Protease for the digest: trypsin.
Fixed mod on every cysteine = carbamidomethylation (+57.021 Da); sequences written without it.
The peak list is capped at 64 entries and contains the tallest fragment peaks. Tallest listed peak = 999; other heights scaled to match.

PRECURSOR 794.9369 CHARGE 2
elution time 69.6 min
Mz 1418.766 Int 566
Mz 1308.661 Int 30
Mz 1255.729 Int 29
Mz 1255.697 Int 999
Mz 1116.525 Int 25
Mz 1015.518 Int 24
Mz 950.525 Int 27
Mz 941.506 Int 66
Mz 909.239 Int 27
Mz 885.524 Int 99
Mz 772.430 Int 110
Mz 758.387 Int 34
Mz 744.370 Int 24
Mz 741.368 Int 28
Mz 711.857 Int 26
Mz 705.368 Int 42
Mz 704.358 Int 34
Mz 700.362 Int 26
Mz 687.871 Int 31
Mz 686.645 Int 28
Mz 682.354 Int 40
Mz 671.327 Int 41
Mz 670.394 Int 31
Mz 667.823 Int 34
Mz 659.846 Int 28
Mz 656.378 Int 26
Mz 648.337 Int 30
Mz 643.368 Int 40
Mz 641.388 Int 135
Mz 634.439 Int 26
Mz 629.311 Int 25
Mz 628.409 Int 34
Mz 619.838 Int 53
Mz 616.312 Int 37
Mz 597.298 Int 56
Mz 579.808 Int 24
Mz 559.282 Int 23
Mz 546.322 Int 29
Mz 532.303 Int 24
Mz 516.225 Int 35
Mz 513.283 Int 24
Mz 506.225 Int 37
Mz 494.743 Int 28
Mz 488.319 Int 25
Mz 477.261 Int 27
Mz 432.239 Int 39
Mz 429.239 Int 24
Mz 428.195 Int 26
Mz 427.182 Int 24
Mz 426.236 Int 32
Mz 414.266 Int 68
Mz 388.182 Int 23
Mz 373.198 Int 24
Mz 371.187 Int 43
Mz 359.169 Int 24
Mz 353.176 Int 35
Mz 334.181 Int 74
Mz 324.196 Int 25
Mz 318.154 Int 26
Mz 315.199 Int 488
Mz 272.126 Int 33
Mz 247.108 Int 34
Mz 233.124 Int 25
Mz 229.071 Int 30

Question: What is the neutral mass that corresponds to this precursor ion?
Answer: Evaluating 2 × (m/z − 1.00728) gives 1587.859 Da.

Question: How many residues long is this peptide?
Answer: A total of 15 residues.

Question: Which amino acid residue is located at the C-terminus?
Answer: Lysine [K].

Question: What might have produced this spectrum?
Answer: AVYPSSVLMNIVPAK, 95%

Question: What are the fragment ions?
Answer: {"1255.70": "y12", "1418.77": "y13", "315.20": "y3", "641.39": "y6", "772.43": "y7", "885.52": "y8", "334.18": "b3", "414.27": "y4", "619.84": "y12-NH3^2", "371.19": "internal-PSSV", "704.36": "b7", "359.17": "internal-LMN"}

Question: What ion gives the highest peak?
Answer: The peak at m/z 1255.697 is assigned to y12, which represents the last 12 residues (PSSVLMNIVPAK), charge 1+.

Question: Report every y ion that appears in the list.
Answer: y3, y4, y6, y7, y8, y12 and y13.

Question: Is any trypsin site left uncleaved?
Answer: Missed sites: 0.

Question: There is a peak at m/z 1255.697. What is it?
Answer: The peak at m/z 1255.697 is assigned to y12, which represents the last 12 residues (PSSVLMNIVPAK), charge 1+.